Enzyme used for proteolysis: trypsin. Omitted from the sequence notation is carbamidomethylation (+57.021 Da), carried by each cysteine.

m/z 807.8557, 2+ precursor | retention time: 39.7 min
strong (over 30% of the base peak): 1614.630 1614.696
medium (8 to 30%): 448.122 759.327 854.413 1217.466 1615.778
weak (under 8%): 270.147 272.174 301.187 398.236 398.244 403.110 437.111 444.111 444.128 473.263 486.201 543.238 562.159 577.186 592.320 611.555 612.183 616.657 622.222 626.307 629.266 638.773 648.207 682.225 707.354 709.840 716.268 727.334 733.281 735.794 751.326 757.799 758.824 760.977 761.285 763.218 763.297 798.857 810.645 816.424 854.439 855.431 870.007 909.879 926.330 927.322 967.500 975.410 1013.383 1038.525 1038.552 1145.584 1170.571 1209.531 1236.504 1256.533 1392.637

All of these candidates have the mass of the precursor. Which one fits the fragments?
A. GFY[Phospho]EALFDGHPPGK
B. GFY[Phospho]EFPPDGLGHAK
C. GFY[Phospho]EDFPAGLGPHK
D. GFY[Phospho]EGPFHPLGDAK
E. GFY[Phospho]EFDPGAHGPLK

Answer: A

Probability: 0.99
Fragment matches:
301.19,y3
398.24,y4
592.32,y6
707.35,y7
854.41,y8
967.50,y9
1038.53,y10
448.12,b3
648.21,b5
761.29,b6
1217.47,b10
798.86,precursor-H2O^2
1614.70,precursor